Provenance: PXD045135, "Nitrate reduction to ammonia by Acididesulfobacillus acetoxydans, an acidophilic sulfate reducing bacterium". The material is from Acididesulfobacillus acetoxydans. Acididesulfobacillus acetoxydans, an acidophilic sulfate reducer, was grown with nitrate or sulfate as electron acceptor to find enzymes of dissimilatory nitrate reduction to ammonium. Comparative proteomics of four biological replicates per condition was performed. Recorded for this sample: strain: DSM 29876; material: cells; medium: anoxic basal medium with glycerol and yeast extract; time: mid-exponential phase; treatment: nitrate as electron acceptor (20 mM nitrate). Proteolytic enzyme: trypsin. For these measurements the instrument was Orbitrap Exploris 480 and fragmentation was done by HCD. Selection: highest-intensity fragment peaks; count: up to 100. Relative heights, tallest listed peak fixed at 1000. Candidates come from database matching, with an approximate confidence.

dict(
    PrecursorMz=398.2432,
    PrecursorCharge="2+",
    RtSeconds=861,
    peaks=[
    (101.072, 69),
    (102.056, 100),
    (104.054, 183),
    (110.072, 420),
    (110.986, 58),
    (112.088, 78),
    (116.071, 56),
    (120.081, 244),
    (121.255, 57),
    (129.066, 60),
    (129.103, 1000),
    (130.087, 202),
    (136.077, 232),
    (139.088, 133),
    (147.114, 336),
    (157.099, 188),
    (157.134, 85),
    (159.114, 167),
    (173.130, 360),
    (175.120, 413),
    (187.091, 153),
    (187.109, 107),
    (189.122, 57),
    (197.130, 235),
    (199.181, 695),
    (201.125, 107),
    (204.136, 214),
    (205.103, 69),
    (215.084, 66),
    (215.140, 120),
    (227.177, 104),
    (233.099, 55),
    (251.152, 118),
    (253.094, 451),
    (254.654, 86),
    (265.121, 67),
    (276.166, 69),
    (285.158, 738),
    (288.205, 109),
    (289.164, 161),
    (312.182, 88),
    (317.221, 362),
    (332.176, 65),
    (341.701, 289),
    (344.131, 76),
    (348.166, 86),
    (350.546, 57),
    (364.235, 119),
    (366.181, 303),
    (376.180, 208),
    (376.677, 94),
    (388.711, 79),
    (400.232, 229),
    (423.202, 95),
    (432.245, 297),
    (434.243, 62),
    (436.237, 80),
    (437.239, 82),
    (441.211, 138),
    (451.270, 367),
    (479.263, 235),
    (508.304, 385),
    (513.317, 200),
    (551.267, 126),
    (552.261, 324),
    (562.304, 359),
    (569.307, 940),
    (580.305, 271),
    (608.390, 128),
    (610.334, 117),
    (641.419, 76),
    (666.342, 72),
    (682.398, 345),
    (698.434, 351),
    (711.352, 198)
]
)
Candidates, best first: {"LLHDIGK": 0.45, "LLHDLGK": 0.45}
Assigned peaks (first sequence): 147.11 y1; 204.14 y2; 317.22 y3; 432.25 y4; 569.31 y5; 285.16 y5^2+; 682.40 y6; 341.70 y6^2+; 227.18 b2; 364.24 b3; 479.26 b4; 129.10 y1-H2O; 130.09 y1-NH3; 187.11 y2-NH3; 199.18 a2; 451.27 a4; 366.18 internal LHD; 423.20 internal HDIG; 110.07 Imm-H